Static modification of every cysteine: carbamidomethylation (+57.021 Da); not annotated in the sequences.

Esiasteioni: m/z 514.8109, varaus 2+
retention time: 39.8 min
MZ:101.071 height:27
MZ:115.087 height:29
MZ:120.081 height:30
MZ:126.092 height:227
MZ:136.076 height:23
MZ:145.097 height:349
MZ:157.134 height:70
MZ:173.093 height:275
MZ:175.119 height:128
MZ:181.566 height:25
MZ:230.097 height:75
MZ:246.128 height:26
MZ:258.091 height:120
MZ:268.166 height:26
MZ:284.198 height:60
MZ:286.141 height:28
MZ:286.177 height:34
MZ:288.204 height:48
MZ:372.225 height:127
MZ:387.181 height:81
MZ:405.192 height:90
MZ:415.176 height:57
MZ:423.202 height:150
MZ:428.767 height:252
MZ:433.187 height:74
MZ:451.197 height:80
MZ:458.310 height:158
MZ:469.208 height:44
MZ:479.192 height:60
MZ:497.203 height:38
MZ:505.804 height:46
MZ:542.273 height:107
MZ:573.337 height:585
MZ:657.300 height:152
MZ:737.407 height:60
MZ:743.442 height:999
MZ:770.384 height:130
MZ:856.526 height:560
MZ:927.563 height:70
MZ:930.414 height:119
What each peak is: 126.092 -> imm. K(ac)-NH3, 145.097 -> a2, 173.093 -> b2, 175.119 -> y1, 268.166 -> b3-H2O, 284.198 -> int IK(ac), 286.141 -> int K(ac)D, 286.177 -> b3, 288.204 -> y2, 372.225 -> y5(2+), 428.767 -> y6(2+), 458.310 -> y3, 505.804 -> parent-H2O(2+), 573.337 -> y4, 743.442 -> y5, 856.526 -> y6, 927.563 -> y7
Rank 1: TAIK(ac)DK(ac)LR
Reliability: 0.90
Formula: C45H81N13O14 | Calculated mass: 1027.6026 Da | Precursor error: +4.5 ppm | Intensity explained: 70% | Cleavages seen: 7 of 7 | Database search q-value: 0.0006 | Source protein: Protein SEY1 (SEY1, Q99287) | Protein positions: 743-750 | Organism: Saccharomyces cerevisiae | Observed mass: 1027.607 Da | Order taken from the database: none

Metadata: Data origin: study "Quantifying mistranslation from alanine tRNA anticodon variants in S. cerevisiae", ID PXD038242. Sample source (organism): Saccharomyces cerevisiae. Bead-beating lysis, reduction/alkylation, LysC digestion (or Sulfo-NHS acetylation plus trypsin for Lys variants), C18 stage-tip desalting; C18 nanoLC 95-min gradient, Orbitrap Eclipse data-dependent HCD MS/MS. Sample conditions: material: cells; medium: medium lacking leucine and uracil. Digestion: trypsin. Spectra were acquired by HCD fragmentation; the instrument was Orbitrap Eclipse.